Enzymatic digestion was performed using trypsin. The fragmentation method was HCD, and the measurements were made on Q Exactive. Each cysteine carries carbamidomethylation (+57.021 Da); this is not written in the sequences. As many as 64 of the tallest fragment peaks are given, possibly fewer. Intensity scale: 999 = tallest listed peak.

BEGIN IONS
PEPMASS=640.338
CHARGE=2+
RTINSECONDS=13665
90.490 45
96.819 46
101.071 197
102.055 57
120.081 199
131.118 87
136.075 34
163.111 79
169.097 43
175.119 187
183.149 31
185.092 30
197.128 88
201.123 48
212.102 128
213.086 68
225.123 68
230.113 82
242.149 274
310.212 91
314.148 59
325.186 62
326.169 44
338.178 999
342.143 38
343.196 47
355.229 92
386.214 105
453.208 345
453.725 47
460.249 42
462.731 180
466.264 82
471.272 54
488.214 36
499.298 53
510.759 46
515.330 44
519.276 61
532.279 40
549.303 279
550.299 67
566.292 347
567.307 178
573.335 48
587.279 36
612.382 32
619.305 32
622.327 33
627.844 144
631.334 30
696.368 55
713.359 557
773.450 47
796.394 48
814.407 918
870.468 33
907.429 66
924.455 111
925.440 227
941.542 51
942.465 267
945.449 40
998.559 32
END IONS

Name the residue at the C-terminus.
The residue is arginine (R).

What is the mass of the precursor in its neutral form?
With 1.00728 as the proton mass, (m/z − 1.00728) × 2 = 1278.661 Da.

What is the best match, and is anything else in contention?
(pyro)-QLLQTFLDYR
Estimated confidence: 99%

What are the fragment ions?
101.071 imm Q; 120.081 imm F; 136.075 imm Y; 175.119 y1; 197.128 a2; 212.102 QT-18 internal; 225.123 b2; 230.113 QT internal; 242.149 LQ internal; 310.212 a3; 325.186 LQT-18 internal; 338.178 y2; 343.196 LQT internal; 453.208 y3; 462.731 y7-18^2; 466.264 b4; 519.276 y8-18^2; 549.303 b5-18; 566.292 y4; 567.307 b5; 631.334 parent-18^2; 696.368 b6-18; 713.359 y5; 796.394 y6-18; 814.407 y6; 924.455 y7-18; 925.440 y7-17; 942.465 y7

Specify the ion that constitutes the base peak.
The ion at m/z 338.178 is y2, corresponding to the last 2 residues (YR), charge 1+.

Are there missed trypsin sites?
Zero.